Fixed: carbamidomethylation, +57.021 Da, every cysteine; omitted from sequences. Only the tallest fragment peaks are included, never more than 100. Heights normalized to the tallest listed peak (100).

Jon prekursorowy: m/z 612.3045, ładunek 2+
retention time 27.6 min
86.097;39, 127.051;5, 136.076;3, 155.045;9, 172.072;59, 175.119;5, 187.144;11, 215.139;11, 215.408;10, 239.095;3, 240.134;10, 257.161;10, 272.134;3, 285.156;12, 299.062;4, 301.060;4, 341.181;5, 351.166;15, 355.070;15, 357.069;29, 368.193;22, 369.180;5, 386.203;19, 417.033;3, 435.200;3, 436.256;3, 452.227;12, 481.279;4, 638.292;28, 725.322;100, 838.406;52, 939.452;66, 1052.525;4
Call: GNITISGEYNR [firm, 99%]
Modified residues: none; Formula: C51H82N16O19; Error: +0.2 ppm; Cleavages seen: 7 of 10
What each peak is: y1 = 175.119, y3 = 452.227, y5 = 638.292, y6 = 725.322, y7 = 838.406, y8 = 939.452, b2 = 172.072, b3 = 285.156, b4 = 386.203, y2-NH3 = 272.134, y3-NH3 = 435.200, b2-NH3 = 155.045, b4-H2O = 368.193, b4-NH3 = 369.180, b5-H2O = 481.279, a3 = 257.161, int(IT-CO) = 187.144, int(IT) = 215.139, Imm-L/I = 86.097, Imm-Y = 136.076

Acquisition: Experimental condition: organism: biofilm bacterial community (Sphingomonas, Caulobacter, Acidovorax); material: biofilm scraped from pool wall; setting: storage pool for radioactive materials in a nuclear facility. Proteins were proteolysed with trypsin. Instrument: Q Exactive HF.